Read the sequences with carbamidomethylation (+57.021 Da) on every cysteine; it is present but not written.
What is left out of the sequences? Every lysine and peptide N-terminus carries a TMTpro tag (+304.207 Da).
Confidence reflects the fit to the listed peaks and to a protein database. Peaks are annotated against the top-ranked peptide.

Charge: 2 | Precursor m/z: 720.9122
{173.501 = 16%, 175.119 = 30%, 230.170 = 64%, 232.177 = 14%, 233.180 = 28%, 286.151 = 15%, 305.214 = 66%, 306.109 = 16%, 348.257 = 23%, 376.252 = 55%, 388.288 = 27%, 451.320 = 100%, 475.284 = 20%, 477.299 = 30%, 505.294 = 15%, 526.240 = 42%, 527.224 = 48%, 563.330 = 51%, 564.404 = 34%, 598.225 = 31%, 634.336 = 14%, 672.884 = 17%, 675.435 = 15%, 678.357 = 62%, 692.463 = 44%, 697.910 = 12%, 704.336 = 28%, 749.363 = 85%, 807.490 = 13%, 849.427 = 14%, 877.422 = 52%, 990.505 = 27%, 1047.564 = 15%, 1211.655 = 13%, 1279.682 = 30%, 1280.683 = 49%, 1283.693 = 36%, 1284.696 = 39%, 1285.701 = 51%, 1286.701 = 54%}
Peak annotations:
305.214: intact tag
451.320: y1
477.299: a2
505.294: b2
564.404: y2
634.336: b3
675.435: y3-NH3
692.463: y3
749.363: b4
807.490: y4
849.427: a5
877.422: b5
990.505: b6
Possible sequences:
#1 EAEDQLK - 0.70
#2 AEEDQLK - 0.25

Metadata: Taxonomy: Rattus norvegicus. Conditions of this sample: material: whole brain. Proteins were proteolysed with trypsin. The peptide ions were fragmented by HCD; the mass spectrometer was Orbitrap Fusion.